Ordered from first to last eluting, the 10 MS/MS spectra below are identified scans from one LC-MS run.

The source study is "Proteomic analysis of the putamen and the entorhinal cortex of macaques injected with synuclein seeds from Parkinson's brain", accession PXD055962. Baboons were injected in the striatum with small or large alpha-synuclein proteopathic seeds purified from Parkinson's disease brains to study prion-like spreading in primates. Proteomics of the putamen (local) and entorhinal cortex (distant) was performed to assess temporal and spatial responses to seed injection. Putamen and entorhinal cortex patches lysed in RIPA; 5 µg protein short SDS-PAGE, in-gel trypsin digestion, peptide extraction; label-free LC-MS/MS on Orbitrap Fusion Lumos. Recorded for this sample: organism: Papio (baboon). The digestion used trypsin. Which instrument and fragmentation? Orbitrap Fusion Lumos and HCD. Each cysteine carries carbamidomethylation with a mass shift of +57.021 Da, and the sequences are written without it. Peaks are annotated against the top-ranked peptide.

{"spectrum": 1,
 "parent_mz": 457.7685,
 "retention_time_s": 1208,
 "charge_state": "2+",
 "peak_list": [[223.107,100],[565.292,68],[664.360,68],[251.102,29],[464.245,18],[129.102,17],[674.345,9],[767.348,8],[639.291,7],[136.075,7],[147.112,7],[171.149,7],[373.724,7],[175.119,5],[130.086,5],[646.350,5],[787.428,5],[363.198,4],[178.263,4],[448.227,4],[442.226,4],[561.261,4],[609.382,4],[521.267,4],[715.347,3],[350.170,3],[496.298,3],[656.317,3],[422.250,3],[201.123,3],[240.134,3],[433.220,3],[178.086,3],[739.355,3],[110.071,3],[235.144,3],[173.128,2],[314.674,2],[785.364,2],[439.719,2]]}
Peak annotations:
175.119: y1
496.298: y4
609.382: y5
373.724: y6^2
422.250: y7^2
110.071: immonium H
Peptide call: APHLAHLR - 90%
Elemental formula: C41H67N15O9; Precursor error: -2.4 ppm
Probable second peptide in the scan: SYVTTSTR [z=2] - b2 251.102, b3 350.170, y3 363.198, y4 464.245, y5 565.292, y6 664.360

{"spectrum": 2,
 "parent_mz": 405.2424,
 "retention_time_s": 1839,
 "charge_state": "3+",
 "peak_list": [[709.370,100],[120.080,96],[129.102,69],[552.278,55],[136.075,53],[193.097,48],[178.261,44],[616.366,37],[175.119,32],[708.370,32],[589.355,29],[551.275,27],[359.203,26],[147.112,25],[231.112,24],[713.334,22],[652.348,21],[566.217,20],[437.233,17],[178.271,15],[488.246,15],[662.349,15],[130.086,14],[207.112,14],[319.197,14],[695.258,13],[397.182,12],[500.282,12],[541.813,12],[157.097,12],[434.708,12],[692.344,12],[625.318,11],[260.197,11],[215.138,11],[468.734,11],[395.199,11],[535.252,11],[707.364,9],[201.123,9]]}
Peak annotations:
147.112: y1
319.197: y3
616.366: y6
129.102: y1-H2O
130.086: y1-NH3
201.123: y2-NH3
541.813: y10-H2O^2
Peptide call: IQDKLPTVTAK - 90%
Elemental formula: C54H96N14O17; Precursor error: -2.0 ppm

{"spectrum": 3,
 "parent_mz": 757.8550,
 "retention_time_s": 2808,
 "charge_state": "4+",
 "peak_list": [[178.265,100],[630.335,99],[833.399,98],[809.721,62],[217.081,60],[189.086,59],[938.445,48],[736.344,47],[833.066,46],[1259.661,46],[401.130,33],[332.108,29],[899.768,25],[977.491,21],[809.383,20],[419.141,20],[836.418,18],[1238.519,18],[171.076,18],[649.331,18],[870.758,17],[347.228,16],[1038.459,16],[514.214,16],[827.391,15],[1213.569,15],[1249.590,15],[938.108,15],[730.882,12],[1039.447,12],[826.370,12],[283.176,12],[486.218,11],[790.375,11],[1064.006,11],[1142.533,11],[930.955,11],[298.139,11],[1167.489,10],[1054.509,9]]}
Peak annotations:
347.228: y3
977.491: y8
1259.661: y11
630.335: y11^2
836.418: y15^2
790.375: y22^3
1213.569: y23^2
809.383: y23^3
833.066: y24^3
870.758: y25^3
899.768: y26^3
938.108: y27^3
217.081: b2
332.108: b3
419.141: b4
401.130: b4-H2O
514.214: b5-H2O
1238.519: b13-H2O
189.086: a2
283.176: internal-PGK
298.139: internal-AEP
833.399: y24^3 M+1
938.445: y27^3 M+1
Peptide call: SEDSIAGSGVEHSTPDAEPGKEESWVSIK - 90%
Elemental formula: C128H198N34O51; Precursor error: -1.2 ppm

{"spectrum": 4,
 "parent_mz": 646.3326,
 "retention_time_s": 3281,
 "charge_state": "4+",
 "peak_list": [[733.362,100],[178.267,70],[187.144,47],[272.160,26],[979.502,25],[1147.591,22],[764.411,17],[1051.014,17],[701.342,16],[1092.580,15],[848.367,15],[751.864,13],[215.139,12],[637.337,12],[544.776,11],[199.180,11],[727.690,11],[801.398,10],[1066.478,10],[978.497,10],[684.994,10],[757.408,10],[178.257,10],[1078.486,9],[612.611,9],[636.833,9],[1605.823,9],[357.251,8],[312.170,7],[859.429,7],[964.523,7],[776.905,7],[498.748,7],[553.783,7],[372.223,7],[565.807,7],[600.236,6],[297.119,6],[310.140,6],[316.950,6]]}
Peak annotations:
859.429: y7
498.748: y8^2
701.342: y11^2
751.864: y12^2
801.398: y13^2
1051.014: y18^2
733.362: y19^3
215.139: b2
272.160: b3
187.144: a2
310.140: internal-PPD
Peptide call: TIGIPPDSSLVTYELHSRPEQDK - 90%
Elemental formula: C113H180N30O39; Precursor error: -0.4 ppm

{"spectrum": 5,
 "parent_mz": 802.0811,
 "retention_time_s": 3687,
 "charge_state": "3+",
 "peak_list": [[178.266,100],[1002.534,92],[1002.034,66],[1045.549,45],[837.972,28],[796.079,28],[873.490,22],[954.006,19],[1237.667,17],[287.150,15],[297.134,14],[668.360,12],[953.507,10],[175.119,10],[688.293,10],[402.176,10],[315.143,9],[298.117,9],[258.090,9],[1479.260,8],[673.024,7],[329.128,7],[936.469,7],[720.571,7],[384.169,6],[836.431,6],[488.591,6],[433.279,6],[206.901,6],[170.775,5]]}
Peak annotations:
175.119: y1
1237.667: y12
837.972: y16^2
873.490: y17^2
953.507: y18^2
1002.034: y19^2
668.360: y19^3
1045.549: y20^2
315.143: b2
402.176: b3
297.134: b2-H2O
298.117: b2-NH3
384.169: b3-H2O
287.150: a2
796.079: precursor-H2O^3
258.090: internal-PC
329.128: internal-PCA
954.006: y18^2 M+1
1002.534: y19^2 M+1
Peptide call: QWSPCAAPLRPPGAPTGLQPFR - 90%
Elemental formula: C109H166N32O28S; Precursor error: -2.3 ppm

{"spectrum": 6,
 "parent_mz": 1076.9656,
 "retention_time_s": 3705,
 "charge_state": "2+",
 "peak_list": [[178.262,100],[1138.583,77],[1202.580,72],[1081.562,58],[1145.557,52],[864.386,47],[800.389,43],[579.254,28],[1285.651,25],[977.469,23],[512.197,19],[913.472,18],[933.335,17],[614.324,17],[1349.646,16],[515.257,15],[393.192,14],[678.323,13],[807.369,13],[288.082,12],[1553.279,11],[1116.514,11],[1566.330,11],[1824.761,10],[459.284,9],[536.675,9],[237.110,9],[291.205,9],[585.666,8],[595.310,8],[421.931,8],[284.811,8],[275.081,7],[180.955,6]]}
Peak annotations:
393.192: y3
579.254: y5
678.323: y6
807.369: y7
864.386: y8
977.469: y9
1145.557: y11
1202.580: y12
1349.646: y13
515.257: y5-CH4SO
614.324: y6-CH4SO
800.389: y8-CH4SO
913.472: y9-CH4SO
1081.562: y11-CH4SO
1138.583: y12-CH4SO
1285.651: y13-CH4SO
512.197: b5-H2O
933.335: b8-H2O
288.082: internal-GDD
Peptide call: ELGDDCNFGPALGEVGEAM[Oxidation]R - 90%
Elemental formula: C88H137N25O34S2; Precursor error: -1.6 ppm

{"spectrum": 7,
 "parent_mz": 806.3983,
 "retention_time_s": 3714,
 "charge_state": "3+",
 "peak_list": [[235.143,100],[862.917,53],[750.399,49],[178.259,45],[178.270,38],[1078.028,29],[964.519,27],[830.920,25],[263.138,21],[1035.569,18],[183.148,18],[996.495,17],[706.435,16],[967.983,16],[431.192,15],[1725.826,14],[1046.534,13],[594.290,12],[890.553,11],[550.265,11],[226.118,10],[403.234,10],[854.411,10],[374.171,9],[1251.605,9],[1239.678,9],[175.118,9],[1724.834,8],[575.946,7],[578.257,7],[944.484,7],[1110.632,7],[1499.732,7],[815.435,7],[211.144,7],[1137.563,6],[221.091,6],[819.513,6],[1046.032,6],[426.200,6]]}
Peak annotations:
594.290: y5
1251.605: y10
967.983: y16^2
996.495: y17^2
1078.028: y18^2
263.138: b2
426.200: b3
1724.834: b14
862.917: b14^2
815.435: y7-CH4SO
944.484: y8-CH4SO
1046.032: y18-CH4SO^2
854.411: b14-NH3^2
235.143: a2
183.148: internal-PL-CO
211.144: internal-PL
221.091: internal-YG
226.118: internal-PQ
1046.534: y18-CH4SO^2 M+1
1725.826: b14 M+1
Peptide call: YVYGPLPQTFDKEWVAM[Oxidation]QTK - 90%
Elemental formula: C113H165N25O32S; Precursor error: -1.8 ppm

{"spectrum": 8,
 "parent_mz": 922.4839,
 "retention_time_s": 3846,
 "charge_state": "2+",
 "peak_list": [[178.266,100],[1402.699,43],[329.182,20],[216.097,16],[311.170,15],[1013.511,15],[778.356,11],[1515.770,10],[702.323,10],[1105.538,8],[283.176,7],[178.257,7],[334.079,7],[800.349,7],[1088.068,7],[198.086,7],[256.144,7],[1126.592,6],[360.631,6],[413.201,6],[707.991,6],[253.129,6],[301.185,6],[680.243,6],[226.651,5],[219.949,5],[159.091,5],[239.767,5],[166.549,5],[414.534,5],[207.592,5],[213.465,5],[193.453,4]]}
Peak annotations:
778.356: y7
1105.538: y10
1402.699: y13
1515.770: y14
216.097: b2
329.182: b3
198.086: b2-H2O
311.170: b3-H2O
301.185: a3
413.201: internal-PTVD
Peptide call: NTILPTVDLVSQETGEK - 90%
Elemental formula: C79H134N20O30; Precursor error: -2.3 ppm

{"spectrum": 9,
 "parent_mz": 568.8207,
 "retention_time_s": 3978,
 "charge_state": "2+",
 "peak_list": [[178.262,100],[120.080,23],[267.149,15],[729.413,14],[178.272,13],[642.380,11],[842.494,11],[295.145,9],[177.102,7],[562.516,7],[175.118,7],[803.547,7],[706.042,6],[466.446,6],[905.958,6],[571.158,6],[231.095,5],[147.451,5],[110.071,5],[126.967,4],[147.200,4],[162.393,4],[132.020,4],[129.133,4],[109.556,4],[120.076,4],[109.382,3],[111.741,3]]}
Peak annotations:
642.380: y6
729.413: y7
842.494: y8
295.145: b2
267.149: a2
120.080: immonium F
Peptide call: FFLSPGLIDK - 90%
Elemental formula: C56H85N11O14; Precursor error: -0.8 ppm

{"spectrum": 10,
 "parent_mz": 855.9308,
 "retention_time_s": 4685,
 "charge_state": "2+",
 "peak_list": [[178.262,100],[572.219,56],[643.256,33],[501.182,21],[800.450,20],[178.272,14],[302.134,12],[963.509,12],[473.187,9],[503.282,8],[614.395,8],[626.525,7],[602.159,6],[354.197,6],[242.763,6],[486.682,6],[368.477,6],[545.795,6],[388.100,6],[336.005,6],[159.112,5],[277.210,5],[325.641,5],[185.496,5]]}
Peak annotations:
503.282: y4
800.450: y7
963.509: y8
302.134: b3
159.112: a2
Peptide call: SVDFLDAYPSILDQK - 90%
Elemental formula: C78H119N17O26; Precursor error: -2.4 ppm